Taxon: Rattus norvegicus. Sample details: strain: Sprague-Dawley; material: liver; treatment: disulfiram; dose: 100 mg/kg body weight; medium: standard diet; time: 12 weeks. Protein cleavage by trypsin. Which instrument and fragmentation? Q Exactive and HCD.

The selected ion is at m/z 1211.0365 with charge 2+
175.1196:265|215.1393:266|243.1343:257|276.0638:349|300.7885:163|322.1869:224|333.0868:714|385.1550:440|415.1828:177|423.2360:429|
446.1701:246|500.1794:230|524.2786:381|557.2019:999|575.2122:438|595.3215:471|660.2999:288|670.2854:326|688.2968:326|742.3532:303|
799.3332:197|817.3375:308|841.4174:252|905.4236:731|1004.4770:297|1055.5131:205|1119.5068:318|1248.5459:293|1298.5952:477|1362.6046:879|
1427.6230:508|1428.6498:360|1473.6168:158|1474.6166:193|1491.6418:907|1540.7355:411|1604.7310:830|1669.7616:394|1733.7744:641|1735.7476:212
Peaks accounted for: 175.1196 [y1]; 215.1393 [a2]; 243.1343 [b2]; 276.0638 [C[Carbamidomethyl]D internal]; 322.1869 [y2]; 333.0868 [C[Carbamidomethyl]DG internal]; 385.1550 [b3-18]; 415.1828 [DGLE internal]; 423.2360 [y3]; 446.1701 [LC[Carbamidomethyl]DG internal]; 500.1794 [b4-18]; 524.2786 [y4]; 557.2019 [b5-18]; 575.2122 [b5]; 595.3215 [y5]; 660.2999 [a6]; 670.2854 [b6-18]; 688.2968 [b6]; 742.3532 [y6]; 799.3332 [b7-18]; 817.3375 [b7]; 841.4174 [y7-64]; 905.4236 [y7]; 1004.4770 [y8]; 1055.5131 [y9-64]; 1119.5068 [y9]; 1248.5459 [y10]; 1298.5952 [y11-64]; 1362.6046 [y11]; 1473.6168 [y12-18]; 1474.6166 [y12-17]; 1491.6418 [y12]; 1540.7355 [y13-64]; 1604.7310 [y13]; 1669.7616 [y14-64]; 1733.7744 [y14]
Proposed peptides:
#1 ELC[Carbamidomethyl]DGLELENEDVYM[Oxidation]ATTFR, probability 0.99
Mods: carbamidomethylation on C3 and oxidation on M15; Molecular formula: C102H157N25O39S2; Calculated monoisotopic mass: 2420.0512 Da; Backbone bonds with an ion: 16 of 19; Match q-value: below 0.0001; Species: Rattus norvegicus; Neutral mass: 2420.058 Da; Residues whose order the peaks leave open: E1-L2, C3-G5